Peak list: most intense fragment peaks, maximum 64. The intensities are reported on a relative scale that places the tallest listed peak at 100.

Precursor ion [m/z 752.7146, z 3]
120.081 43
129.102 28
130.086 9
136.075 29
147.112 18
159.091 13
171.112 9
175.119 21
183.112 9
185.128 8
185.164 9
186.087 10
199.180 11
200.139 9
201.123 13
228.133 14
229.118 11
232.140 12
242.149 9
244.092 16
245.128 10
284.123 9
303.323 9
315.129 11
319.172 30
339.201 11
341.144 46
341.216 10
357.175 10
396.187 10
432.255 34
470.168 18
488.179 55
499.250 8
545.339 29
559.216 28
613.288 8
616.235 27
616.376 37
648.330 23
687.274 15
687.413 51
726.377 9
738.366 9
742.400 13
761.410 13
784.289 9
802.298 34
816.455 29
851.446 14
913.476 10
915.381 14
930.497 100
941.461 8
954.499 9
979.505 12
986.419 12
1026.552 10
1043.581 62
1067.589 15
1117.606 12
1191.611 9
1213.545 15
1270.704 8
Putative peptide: [Gln->pyro-Glu]-QTAGM[Oxidation]AGADLANIINEAALLSGR
Confidence in the match: very high
Modified residues: cyclisation to pyroglutamate on the N-terminus and oxidation on M5; Elemental formula: C94H158N28O34S; Theoretical neutral mass: 2255.1216 Da; Precursor error: +0.2 ppm; Explained intensity: 69%
Peaks accounted for:
- 175.119: y1
- 183.112: internal LS-H2O
- 185.128: internal LA
- 186.087: internal AN
- 200.139: internal NI-CO
- 201.123: internal LS
- 228.133: internal NI
- 229.118: internal DL
- 232.140: y2
- 244.092: internal NE
- 284.123: b3
- 315.129: internal NEA
- 319.172: y3
- 341.144: b4
- 341.216: internal NII
- 357.175: internal INE
- 432.255: y4
- 470.168: b5-H2O
- 488.179: b5
- 545.339: y5
- 559.216: b6
- 616.235: b7
- 616.376: y6
- 687.274: b8
- 687.413: y7
- 784.289: b9-H2O
- 802.298: b9
- 816.455: y8
- 913.476: y9-NH3
- 915.381: b10
- 930.497: y9
- 986.419: b11
- 1026.552: y10-NH3
- 1043.581: y10
- 1213.545: b13
- 1270.704: y12

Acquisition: enzyme=trypsin.